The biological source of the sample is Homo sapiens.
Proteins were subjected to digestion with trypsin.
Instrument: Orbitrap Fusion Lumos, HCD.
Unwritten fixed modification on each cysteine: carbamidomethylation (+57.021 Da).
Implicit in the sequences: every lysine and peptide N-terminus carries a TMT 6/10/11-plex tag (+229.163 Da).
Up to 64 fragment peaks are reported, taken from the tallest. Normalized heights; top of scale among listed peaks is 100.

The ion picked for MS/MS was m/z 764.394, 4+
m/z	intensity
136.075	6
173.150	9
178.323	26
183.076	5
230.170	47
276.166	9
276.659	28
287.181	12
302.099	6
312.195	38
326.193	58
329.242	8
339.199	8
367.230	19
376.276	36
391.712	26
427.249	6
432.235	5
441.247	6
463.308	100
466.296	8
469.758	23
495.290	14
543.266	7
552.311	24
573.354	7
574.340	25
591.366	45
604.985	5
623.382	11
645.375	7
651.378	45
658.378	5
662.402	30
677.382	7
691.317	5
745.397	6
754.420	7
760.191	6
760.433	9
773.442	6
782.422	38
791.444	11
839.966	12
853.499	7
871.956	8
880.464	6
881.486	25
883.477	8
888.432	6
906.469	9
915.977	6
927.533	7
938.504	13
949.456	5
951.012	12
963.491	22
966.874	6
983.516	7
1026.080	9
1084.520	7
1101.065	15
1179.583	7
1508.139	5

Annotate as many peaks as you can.
376.276,y1 +K
463.308,y2 +S
591.366,y3 +Q
662.402,y4 +A
791.444,y5 +E
906.469,y6 +D
963.491,y7 +G
367.230,b1 +H
495.290,b2 +Q
552.311,b3 +G
276.659,b3²⁺
651.378,b4 +V
326.193,b4²⁺
782.422,b5 +M
391.712,b5²⁺
881.486,b6 +V
441.247,b6²⁺
938.504,b7 +G
469.758,b7²⁺
871.956,b12²⁺
573.354,y3-H2O
574.340,y3-NH3
287.181,y3-H2O²⁺
645.375,y4-NH3
773.442,y5-H2O
432.235,b6-H2O²⁺
623.382,a4
754.420,a5
302.099,int. GDE
136.075,imm(Y)
230.170,cleaved tag

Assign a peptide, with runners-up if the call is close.
HQGVMVGM[+15.9949]GQKDSYVGDEAQSK
How sure: very strong, 99%

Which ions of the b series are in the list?
b1, b2, b3, b4, b5, b6, b7 and b12.

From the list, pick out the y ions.
y1, y2, y3, y4, y5, y6 and y7.

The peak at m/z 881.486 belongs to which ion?
m/z 881.486 is assigned as b6, that is, the first 6 residues (HQGVMV), charge 1+.

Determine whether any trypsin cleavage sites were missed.
Cleavage was missed after K11, for a total of 1.